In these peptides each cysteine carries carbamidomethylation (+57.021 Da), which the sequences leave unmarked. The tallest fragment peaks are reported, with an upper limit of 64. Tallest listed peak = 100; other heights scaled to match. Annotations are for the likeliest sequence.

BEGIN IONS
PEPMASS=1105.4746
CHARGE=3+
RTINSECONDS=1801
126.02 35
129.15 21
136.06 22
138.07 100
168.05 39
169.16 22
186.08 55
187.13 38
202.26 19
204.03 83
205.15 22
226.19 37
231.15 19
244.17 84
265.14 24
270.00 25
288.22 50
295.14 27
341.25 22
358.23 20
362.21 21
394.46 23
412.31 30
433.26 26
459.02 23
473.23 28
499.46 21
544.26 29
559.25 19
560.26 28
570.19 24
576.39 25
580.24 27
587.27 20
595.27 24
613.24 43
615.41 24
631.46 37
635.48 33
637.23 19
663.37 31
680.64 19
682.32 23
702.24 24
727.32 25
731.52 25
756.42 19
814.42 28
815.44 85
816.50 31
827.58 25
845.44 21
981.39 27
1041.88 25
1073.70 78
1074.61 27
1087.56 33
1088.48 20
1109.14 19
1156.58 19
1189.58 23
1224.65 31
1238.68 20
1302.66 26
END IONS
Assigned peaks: y2 +LR at 288.22, y3^2+ +D at 202.26, b21^2+ at 1156.58, y5-NH3 at 544.26, y8-H2O at 814.42, b6-H2O at 587.27
Matches:
  TAM(+15.99)STPHVAEPAENDQDEQDENGAEASADLR - uncertain, 60%
  something else - uncertain, 40%
Observed mass: 3313.402 Da

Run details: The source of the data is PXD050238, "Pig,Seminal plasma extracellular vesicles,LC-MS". Species sampled: Sus scrofa domesticus. Conditions of this sample: strain: Yorkshire; material: seminal plasma extracellular vesicles; extract: ultracentrifugation-isolated vesicles, urea lysis, FASP trypsin digest. Digestion protease: trypsin. Which instrument and fragmentation? Orbitrap Fusion and HCD. Fragment m/z values are accurate only to about 0.5.